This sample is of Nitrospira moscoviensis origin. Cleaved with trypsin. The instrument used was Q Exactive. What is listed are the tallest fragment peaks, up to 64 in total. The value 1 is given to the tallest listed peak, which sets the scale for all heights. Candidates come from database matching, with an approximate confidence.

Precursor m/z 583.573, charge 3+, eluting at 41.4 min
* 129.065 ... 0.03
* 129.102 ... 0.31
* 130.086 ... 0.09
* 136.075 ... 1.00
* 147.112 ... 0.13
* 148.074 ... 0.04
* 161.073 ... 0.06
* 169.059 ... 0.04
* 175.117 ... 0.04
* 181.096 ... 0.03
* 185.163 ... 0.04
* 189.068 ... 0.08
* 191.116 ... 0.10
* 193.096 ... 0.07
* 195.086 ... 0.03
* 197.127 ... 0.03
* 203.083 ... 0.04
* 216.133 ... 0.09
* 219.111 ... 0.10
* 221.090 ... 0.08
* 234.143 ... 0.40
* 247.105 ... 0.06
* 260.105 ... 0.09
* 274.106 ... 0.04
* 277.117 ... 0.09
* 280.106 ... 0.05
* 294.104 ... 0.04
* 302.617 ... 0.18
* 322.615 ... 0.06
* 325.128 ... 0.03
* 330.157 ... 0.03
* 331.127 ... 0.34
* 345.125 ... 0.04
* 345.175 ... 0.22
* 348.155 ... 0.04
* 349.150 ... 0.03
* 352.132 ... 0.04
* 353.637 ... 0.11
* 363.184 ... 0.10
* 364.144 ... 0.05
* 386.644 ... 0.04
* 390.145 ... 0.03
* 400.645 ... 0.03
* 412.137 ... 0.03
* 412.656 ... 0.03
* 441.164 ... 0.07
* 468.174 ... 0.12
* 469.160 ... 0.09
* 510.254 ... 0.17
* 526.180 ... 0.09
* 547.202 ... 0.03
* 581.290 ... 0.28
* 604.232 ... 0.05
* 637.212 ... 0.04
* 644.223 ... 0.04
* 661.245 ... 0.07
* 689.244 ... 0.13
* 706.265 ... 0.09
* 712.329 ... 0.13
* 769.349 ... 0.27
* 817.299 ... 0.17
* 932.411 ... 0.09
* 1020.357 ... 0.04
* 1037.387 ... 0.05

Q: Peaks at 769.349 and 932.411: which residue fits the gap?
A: The difference is 163.062, which corresponds to tyrosine (Y), residue mass 163.063.

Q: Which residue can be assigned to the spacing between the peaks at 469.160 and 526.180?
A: The gap amounts to 57.020; the matching residue is glycine (G) at residue mass 57.021.

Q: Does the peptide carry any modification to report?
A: Yes, it carries carbamidomethylation on C4.

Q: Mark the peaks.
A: 136.075 (imm. Y), 234.143 (y2), 129.102 (y1-H2O), 581.290 (y5), 769.349 (y7), 345.175 (y3-H2O), 817.299 (b8), 510.254 (y4), 689.244 (b7), 147.112 (y1), 712.329 (y6), 191.116 (internal AF-CO), 219.111 (internal AF), 363.184 (y3), 526.180 (b6), 469.160 (b5), 260.105 (internal GMA), 277.117 (internal FE), 130.086 (y1-NH3), 216.133 (y2-H2O), 932.411 (y8), 221.090 (internal GY), 189.068 (internal GM), 441.164 (a5), 661.245 (a7), 193.096 (internal GY-CO), 161.073 (internal GM-CO), 1037.387 (b10), 352.132 (internal YGM), 345.125 (b7++), 203.083 (internal MA), 348.155 (y6-NH3++), 1020.357 (b10-NH3), 195.086 (internal HG), 349.150 (internal GYQ), 412.137 (internal GGC(+57.02)H), 400.645 (b8-NH3++)

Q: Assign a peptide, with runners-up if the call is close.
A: GGGC(+57.02)HGYQYGMAFESK
Probability correct: 99%

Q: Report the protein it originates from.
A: Iron-sulfur cluster insertion protein ErpA 2 (erpA, A0A0K2GHP6), residues 31 to 46.

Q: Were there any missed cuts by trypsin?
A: Count: 0.

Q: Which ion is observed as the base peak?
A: The peak at m/z 136.075 comes from imm. Y, that is, the immonium ion of tyrosine.

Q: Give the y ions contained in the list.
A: y1, y2, y3, y4, y5, y6, y7 and y8.